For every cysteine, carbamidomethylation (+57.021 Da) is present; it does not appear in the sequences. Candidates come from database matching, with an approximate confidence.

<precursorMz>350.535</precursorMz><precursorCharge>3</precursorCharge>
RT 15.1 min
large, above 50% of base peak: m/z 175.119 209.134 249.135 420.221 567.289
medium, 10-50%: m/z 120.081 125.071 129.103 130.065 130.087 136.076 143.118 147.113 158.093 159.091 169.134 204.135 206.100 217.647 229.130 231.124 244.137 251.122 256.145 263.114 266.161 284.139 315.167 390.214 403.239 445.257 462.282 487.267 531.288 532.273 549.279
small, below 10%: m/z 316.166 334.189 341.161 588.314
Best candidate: KHPVTPWGK
Assignment confidence: 0.99
Theoretical neutral mass: 1048.5818 Da; Bonds covered: 6 of 8; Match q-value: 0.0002; Protein's organism: Moorella thermoacetica; Stretches of unproven order: K1-H2, P3-V4
Peak assignments:
125.07: b2-NH3++
129.10: y1-H2O+
130.09: y1-NH3+
147.11: y1+
159.09: immonium W
204.14: y2+
244.14: y4++
249.14: b2-NH3+
266.16: b2+
334.19: internal HPV
341.16: internal PWG
390.21: y3+
445.26: b4-NH3+
462.28: b4+
487.27: y4+
588.31: y5+

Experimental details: The biological material was derived from Moorella thermoacetica ATCC 39073. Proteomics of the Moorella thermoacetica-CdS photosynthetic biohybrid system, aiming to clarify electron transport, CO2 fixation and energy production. Protein digestion was performed with trypsin. Instrument: Orbitrap Fusion Lumos (fragmentation by HCD).